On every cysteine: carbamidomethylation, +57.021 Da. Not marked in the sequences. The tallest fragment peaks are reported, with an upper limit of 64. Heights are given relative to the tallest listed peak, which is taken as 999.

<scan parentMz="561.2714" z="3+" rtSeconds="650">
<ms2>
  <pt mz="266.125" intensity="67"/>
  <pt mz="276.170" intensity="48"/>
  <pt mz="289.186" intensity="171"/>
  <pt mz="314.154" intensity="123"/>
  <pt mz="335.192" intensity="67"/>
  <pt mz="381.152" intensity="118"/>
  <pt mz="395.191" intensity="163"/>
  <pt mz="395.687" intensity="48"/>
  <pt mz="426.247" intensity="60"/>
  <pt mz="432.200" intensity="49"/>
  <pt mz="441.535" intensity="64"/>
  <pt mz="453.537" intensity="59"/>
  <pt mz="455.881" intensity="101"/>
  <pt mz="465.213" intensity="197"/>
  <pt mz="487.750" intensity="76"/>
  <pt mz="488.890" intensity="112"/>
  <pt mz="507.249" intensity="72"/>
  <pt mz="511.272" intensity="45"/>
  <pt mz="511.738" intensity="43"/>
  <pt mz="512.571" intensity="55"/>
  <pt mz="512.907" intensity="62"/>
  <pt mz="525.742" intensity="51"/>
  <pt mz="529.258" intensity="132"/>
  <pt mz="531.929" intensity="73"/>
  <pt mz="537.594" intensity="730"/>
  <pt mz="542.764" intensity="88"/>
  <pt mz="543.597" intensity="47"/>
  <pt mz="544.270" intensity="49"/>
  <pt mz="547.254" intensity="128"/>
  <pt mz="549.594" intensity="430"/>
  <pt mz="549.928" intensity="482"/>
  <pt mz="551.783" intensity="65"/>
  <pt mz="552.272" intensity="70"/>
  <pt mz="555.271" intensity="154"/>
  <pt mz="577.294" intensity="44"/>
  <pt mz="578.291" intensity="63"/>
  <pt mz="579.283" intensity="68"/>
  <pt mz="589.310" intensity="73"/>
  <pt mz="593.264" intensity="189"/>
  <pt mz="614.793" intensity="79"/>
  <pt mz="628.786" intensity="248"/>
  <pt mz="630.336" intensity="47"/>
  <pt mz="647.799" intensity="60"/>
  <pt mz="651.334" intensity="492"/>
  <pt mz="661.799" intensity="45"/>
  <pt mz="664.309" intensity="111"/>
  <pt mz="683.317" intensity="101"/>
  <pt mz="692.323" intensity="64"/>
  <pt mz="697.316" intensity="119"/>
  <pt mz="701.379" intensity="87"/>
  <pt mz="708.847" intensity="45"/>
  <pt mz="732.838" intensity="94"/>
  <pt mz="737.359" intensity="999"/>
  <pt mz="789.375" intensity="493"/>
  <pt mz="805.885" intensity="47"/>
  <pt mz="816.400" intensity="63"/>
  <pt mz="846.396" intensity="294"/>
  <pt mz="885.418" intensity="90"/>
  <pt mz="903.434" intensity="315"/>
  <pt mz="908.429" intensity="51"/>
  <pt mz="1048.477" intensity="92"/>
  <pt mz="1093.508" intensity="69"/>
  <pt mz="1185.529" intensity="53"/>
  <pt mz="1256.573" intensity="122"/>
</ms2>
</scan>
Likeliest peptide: AHGDLRENAEYHAAK
Posterior probability: 0.99
Formula: C71H108N24O24 | Calculated monoisotopic mass: 1680.7968 Da | Precursor error: -2.6 ppm | Intensity explained: 48% | Bond coverage: 10 of 14 | Protein's organism: Myxococcus xanthus | Neutral mass: 1680.792 Da
Peak annotations: 266.13 -> b3, 289.19 -> y3, 381.15 -> b4, 395.19 -> y7^2, 426.25 -> y4, 537.59 -> y14^3, 547.25 -> b10^2, 555.27 -> p-H2O^3, 589.31 -> y5, 628.79 -> b11^2, 651.33 -> y11^2, 697.32 -> b12^2, 708.85 -> y12^2, 732.84 -> b13^2, 737.36 -> y13^2, 805.89 -> y14^2, 885.42 -> y8-H2O, 903.43 -> y8, 1093.51 -> b10, 1256.57 -> b11

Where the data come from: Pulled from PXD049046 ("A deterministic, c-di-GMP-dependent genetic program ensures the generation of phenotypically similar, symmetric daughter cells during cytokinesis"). In terms of species, the sample is from Myxococcus xanthus. The study asks how the diguanylate cyclase DmxA is recruited to the cell division site in Myxococcus xanthus and how its cytokinesis-timed c-di-GMP burst yields phenotypically similar daughter cells. Proximity labelling with miniTurbo-tagged baits (DmxA, FtsK) versus an sfGFP-miniTurbo control was used in cephalexin-treated cells to find divisome partners. Digestion was done with trypsin. Spectra were recorded on Orbitrap Exploris 480 using HCD fragmentation.